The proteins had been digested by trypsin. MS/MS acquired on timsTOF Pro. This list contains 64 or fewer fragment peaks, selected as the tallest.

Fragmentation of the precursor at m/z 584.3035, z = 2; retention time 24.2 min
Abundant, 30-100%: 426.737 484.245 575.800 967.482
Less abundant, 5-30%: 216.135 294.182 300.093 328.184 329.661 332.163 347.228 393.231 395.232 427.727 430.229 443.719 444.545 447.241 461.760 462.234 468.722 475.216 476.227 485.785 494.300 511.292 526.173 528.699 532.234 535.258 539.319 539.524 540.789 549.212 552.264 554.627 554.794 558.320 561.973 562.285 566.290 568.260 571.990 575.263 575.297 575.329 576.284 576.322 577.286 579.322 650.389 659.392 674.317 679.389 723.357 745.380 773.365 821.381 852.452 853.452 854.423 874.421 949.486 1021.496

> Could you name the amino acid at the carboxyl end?
Residue: lysine (K).

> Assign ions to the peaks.
* 294.182 = y(2)
* 395.232 = y(3)
* 494.300 = y(4)
* 650.389 = y(5)
* 852.452 = y(7)
* 426.737 = y(7)²⁺
* 967.482 = y(8)
* 484.245 = y(8)²⁺
* 540.789 = y(9)²⁺
* 674.317 = b(6)
* 773.365 = b(7)
* 874.421 = b(8)
* 1021.496 = b(9)
* 949.486 = y(8)-H2O
* 745.380 = a(7)
* 575.297 = precursor-H2O²⁺
* 575.800 = precursor-NH3²⁺
* 853.452 = y(7) isotope

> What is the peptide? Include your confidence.
SLN(deam)SDRVTFK
Match confidence: 98%

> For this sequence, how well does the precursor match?
Since the calculated m/z is 584.3039, the error works out to -0.6 ppm.